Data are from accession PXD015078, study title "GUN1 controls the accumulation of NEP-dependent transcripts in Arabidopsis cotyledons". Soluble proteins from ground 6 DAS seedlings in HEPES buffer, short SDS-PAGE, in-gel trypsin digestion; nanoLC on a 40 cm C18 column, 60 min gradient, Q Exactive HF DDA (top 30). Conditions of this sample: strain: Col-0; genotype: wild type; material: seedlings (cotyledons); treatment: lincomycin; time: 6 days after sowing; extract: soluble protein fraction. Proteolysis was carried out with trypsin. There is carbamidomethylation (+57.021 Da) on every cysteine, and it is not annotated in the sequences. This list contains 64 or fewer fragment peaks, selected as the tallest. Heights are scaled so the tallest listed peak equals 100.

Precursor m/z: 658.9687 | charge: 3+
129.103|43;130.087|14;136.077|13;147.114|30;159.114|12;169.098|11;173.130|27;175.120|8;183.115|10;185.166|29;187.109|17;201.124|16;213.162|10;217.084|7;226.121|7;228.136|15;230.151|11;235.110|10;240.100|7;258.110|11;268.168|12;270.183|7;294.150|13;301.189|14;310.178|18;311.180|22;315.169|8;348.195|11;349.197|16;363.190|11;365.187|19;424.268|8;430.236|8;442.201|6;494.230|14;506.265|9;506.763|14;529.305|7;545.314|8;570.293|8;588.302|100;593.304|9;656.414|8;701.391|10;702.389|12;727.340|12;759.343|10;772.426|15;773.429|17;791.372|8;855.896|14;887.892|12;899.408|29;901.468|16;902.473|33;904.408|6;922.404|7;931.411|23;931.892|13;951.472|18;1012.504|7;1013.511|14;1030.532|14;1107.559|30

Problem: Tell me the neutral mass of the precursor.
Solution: The expression (m/z − 1.00728) × 3 evaluates to 1973.884 Da.

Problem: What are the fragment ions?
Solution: 147.114: y1, 294.150: y2, 365.187: y3, 494.230: y4, 593.304: y5, 759.343: y12^2+, 887.892: y14^2+, 931.411: y15^2+, 201.124: b2, 129.103: y1-H2O, 130.087: y1-NH3, 230.151: y2-CH4SO, 301.189: y3-CH4SO, 430.236: y4-CH4SO, 529.305: y5-CH4SO, 727.340: y12-CH4SO^2+, 855.896: y14-CH4SO^2+, 899.408: y15-CH4SO^2+, 922.404: y15-H2O^2+, 183.115: b2-H2O, 173.130: a2, 136.077: immonium Y

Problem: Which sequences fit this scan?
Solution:
* LSEQTERYDEMVEAM[+15.9949]K | fairly confident
* LSEQAERYEEM[+15.9949]VESMK | doubtful

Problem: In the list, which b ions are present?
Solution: b2.

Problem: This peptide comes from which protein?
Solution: 14-3-3-like protein GF14 epsilon (GRF10, P48347), residues 14 to 29 (shared; other genes: 1).

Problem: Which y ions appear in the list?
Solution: y1, y2, y3, y4, y5, y12, y14 and y15.